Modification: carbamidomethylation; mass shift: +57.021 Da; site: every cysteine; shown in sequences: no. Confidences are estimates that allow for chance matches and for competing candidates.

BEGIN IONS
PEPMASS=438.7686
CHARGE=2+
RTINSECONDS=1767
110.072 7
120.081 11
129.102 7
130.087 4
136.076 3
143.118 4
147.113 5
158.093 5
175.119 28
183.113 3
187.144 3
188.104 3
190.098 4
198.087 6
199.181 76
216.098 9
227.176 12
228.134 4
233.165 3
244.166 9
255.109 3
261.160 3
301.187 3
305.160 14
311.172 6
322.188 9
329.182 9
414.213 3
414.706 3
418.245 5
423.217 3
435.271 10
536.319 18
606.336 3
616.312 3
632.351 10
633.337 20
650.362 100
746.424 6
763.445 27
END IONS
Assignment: LLNTLFR
Est. probability: 99%
Alternatives: none
Error: -0.3 ppm; Share of listed intensity explained: 85%; Cleavages seen: 6 of 6; Measured neutral mass: 875.523 Da
Explained peaks:
imm(F)	120.081
y_1-NH3	158.093
y_1	175.119
NT-CO internal	188.104
NT-H2O internal	198.087
a_2	199.181
NT internal	216.098
b_2	227.176
LN internal	228.134
LF-CO internal	233.165
LF internal	261.160
y_2-NH3	305.160
LNT-H2O internal	311.172
y_2	322.188
LNT internal	329.182
y_3-NH3	418.245
y_3	435.271
y_4	536.319
y_5-H2O	632.351
y_5-NH3	633.337
y_5	650.362
y_6-NH3	746.424
y_6	763.445

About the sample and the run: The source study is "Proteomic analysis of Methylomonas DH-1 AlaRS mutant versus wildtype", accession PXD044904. The biological source of the sample is Methylomonas sp. Conditions of this sample: strain: DH-1; material: cells; medium: nitrate mineral salts medium with 20% methane. The proteins had been digested by trypsin. Instrument: Q Exactive Plus (fragmentation by HCD).